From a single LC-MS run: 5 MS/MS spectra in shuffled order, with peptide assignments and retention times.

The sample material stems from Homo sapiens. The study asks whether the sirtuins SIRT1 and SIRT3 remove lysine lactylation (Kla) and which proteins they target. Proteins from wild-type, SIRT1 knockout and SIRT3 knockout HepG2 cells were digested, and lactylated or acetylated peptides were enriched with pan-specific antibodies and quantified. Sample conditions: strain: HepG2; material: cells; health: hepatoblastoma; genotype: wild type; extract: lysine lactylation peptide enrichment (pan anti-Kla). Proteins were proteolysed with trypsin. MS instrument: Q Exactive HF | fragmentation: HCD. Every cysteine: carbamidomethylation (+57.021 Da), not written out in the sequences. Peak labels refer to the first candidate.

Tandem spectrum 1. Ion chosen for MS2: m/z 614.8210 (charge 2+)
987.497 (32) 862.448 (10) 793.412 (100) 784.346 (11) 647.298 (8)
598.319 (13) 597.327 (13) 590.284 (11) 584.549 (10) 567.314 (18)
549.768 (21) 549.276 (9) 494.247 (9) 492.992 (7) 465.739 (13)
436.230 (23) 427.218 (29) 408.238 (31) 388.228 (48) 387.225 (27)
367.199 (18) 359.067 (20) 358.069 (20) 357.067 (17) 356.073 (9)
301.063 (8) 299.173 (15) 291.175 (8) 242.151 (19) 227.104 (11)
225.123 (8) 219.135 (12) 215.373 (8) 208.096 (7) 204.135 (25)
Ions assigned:
| m/z | ion |
|---|---|
| 204.14 | y2 |
| 367.20 | y3 |
| 567.31 | y4 |
| 793.41 | y6 |
| 465.74 | y7++ |
| 987.50 | y8 |
| 494.25 | y8++ |
| 242.15 | b2 |
| 299.17 | b3 |
| 436.23 | b4 |
| 862.45 | b7 |
| 549.28 | y9-H2O++ |
| 549.77 | y9-NH3++ |
| 225.12 | b2-NH3 |
| 408.24 | a4 |
| 227.10 | internal PE |
| 427.22 | internal PEK(+72.02) |
| 590.28 | internal PEK(+72.02)Y |
Top hit: LQGHPEK(+72.02)YGK (90%)
RT: 10.7 min

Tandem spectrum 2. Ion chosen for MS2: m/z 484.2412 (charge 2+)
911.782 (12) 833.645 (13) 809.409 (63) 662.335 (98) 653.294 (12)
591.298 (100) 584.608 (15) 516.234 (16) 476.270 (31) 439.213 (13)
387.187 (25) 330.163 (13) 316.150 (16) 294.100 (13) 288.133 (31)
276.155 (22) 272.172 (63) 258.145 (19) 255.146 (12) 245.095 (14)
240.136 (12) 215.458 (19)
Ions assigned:
| m/z | ion |
|---|---|
| 276.16 | y2 |
| 476.27 | y3 |
| 591.30 | y4 |
| 662.34 | y5 |
| 809.41 | y6 |
| 258.15 | y2-H2O |
| 288.13 | b3-H2O |
| 316.15 | internal DK(+72.02) |
| 330.16 | internal K(+72.02)E |
| 387.19 | internal ADK(+72.02) |
Top hit: GTFADK(+72.02)EK (90%)
RT: 15.2 min

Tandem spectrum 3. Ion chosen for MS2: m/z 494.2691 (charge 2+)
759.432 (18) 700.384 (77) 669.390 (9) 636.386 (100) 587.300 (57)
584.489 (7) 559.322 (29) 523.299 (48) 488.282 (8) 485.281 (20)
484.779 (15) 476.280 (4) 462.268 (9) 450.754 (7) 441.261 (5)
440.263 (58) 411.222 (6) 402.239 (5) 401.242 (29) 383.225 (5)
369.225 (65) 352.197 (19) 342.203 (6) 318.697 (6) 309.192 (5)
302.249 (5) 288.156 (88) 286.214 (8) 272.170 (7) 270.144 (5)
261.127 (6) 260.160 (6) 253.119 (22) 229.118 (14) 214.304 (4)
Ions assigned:
| m/z | ion |
|---|---|
| 272.17 | y2 |
| 369.23 | y3 |
| 440.26 | y4 |
| 587.30 | y5 |
| 700.38 | y6 |
| 450.75 | y7++ |
| 288.16 | b2 |
| 401.24 | b3 |
| 352.20 | y3-NH3 |
| 523.30 | y5-CH4SO |
| 636.39 | y6-CH4SO |
| 270.14 | b2-H2O |
| 260.16 | a2 |
| 462.27 | parent-CH4SO++ |
| 261.13 | internal LM(+15.99) |
Top hit: SK(+72.02)LM(+15.99)APPR (90%)
RT: 22.7 min

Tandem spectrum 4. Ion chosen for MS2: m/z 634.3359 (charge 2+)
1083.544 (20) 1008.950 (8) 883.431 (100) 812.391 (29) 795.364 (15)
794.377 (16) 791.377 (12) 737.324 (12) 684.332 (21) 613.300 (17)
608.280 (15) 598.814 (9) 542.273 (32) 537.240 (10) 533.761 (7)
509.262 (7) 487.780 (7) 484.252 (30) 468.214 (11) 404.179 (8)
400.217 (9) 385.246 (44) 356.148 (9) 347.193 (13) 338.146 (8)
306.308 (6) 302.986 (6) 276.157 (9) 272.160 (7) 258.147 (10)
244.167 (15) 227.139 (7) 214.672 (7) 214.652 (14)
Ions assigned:
| m/z | ion |
|---|---|
| 276.16 | y2 |
| 347.19 | y3 |
| 484.25 | y4 |
| 613.30 | y5 |
| 684.33 | y6 |
| 812.39 | y7 |
| 883.43 | y8 |
| 1083.54 | y9 |
| 542.27 | y9++ |
| 598.81 | y10++ |
| 385.25 | b3 |
| 258.15 | y2-H2O |
| 794.38 | y7-H2O |
| 795.36 | y7-NH3 |
| 533.76 | y9-NH3++ |
| 244.17 | internal K(+72.02)A-CO |
| 272.16 | internal K(+72.02)A |
| 338.15 | internal AEH |
| 400.22 | internal K(+72.02)AQ |
Top hit: ALK(+72.02)AQAEHAEK (90%)
RT: 11.0 min

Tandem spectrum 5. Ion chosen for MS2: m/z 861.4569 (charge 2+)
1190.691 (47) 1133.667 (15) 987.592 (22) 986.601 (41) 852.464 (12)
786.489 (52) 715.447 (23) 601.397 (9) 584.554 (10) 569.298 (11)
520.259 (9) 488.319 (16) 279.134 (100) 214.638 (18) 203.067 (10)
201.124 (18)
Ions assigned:
| m/z | ion |
|---|---|
| 488.32 | y4 |
| 715.45 | y6 |
| 786.49 | y7 |
| 986.60 | y8 |
| 1133.67 | y9 |
| 1190.69 | y10 |
| 201.12 | b2 |
| 203.07 | internal SD |
Top hit: ISDSEGFK(+72.02)ANLSLLR (90%)
RT: 98.7 min